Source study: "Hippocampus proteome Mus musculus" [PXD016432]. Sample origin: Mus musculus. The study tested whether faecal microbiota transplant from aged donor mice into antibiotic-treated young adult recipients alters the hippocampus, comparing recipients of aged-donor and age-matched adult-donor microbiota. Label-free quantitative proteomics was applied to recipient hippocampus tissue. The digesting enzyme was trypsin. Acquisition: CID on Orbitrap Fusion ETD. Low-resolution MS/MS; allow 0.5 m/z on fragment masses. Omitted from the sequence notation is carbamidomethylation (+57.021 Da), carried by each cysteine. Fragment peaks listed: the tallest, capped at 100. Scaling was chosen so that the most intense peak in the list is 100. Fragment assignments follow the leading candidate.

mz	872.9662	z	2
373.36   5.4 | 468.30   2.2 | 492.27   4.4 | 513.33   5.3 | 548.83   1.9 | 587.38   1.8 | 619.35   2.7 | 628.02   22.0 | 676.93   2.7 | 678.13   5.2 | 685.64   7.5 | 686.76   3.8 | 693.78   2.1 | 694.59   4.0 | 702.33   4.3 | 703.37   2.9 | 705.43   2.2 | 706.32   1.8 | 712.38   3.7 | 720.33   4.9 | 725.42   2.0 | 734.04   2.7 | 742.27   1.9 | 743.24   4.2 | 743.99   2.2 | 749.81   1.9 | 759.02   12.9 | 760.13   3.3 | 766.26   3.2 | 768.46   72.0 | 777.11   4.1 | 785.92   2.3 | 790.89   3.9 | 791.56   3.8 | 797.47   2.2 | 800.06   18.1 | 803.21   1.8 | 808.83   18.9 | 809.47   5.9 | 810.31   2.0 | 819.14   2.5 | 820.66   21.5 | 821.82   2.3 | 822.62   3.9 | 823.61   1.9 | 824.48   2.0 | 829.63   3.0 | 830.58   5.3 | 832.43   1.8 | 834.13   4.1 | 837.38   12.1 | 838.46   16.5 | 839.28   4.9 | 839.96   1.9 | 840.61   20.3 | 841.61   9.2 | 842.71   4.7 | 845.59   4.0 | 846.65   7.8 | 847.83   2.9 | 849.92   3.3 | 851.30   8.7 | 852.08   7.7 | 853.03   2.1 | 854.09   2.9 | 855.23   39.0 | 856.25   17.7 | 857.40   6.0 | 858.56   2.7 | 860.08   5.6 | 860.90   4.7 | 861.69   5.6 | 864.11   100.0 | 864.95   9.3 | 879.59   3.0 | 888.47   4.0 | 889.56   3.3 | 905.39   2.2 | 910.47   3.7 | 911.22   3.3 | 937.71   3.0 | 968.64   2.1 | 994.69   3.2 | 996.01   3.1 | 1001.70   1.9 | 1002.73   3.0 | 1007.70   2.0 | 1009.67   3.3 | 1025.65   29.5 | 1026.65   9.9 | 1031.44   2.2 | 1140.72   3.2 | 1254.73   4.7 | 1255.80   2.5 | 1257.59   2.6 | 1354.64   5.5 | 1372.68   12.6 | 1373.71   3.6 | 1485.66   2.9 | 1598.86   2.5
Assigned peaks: 373.36 [y3 +ILK], 840.61 [y7], 968.64 [y8 +K], 1025.65 [y9 +G], 1254.73 [y11 +ND], 628.02 [y11^2], 759.02 [y13^2 +FD], 808.83 [y14^2 +V], 720.33 [b6], 905.39 [b8 +GK], 1257.59 [b11 +PRV], 1372.68 [b12 +D], 1485.66 [b13 +I], 822.62 [y7-18], 1007.70 [y9-18], 702.33 [b6-18], 888.47 [b8-17], 1354.64 [b12-18], 864.11 [p-18^2], 841.61 [y7 M+1], 1026.65 [y9 M+1], 1255.80 [y11 M+1], 1373.71 [b12 M+1]
Best hit: EVFDNDGKPRVDILK, 0.99
Mods: none | Elemental formula: C77H125N21O25 | Precursor mass error: +1.3 ppm | Intensity explained: 39% | Backbone bonds with an ion: 9 of 14 | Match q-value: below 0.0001 | Protein: Protein phosphatase 3 catalytic subunit alpha (Ppp3ca, P63328) | Residues: 33-47 | Organism: Mus musculus | Measured neutral mass: 1743.918 Da